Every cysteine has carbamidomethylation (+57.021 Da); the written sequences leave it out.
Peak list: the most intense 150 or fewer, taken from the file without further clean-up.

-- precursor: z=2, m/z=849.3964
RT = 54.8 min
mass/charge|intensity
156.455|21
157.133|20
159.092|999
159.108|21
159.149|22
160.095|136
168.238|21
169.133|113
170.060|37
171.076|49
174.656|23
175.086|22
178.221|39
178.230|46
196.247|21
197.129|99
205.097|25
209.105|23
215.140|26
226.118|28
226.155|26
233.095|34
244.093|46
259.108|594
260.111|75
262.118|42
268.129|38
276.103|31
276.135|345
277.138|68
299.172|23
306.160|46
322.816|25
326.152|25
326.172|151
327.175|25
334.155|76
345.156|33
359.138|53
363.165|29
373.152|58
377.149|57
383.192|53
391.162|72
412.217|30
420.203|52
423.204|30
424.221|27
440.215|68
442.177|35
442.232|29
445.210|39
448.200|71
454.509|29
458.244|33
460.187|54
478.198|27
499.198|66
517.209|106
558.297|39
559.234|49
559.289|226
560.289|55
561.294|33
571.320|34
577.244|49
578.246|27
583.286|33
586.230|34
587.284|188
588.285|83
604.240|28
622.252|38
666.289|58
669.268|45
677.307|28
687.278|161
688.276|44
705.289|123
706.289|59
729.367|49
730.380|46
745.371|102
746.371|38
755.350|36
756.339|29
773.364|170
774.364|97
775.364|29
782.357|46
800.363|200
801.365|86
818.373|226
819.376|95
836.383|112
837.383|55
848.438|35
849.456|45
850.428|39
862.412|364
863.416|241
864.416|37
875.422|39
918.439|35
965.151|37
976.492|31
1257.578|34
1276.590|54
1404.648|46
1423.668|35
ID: SGMTTGSTLPVEGGFWA
How sure: almost certain, 99%
Molecular formula: C75H112N18O25S
Explained intensity: 50%
Cleavages seen: 8 of 16
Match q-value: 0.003
Protein: L-xylulose reductase (DCXR, Q7Z4W1)
Residues: 227-243
Species: Homo sapiens
Observed mass: 1696.778 Da
Peptide ends: one end was not made by the enzyme
Assignments: 276.135 -> y2; 423.204 -> y3; 666.289 -> y6; 862.412 -> y8; 276.103 -> b3; 377.149 -> b4; 478.198 -> b5; 622.252 -> b7; 836.383 -> b9; 359.138 -> b4-18; 460.187 -> b5-18; 517.209 -> b6-18; 604.240 -> b7-18; 705.289 -> b8-18; 818.373 -> b9-18; 1257.578 -> b14-18; 1404.648 -> b15-18; 244.093 -> EGG internal; 262.118 -> GGF internal; 326.172 -> PVE internal; 383.192 -> PVEG internal; 391.162 -> EGGF internal; 440.215 -> PVEGG internal; 448.200 -> GGFW internal; 587.284 -> PVEGGF internal; 159.092 -> Imm-W; 160.095 -> Imm-W 13C; 277.138 -> y2 13C; 327.175 -> PVE internal 13C; 588.285 -> PVEGGF internal 13C; 706.289 -> b8-18 13C; 819.376 -> b9-18 13C; 837.383 -> b9 13C; 863.416 -> y8 13C; 864.416 -> y8 13C2

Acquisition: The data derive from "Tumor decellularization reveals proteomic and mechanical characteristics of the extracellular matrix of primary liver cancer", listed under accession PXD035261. Organism(s): Homo sapiens. The proteins were cleaved with trypsin. Instrument: Orbitrap Fusion Lumos (fragmentation by HCD).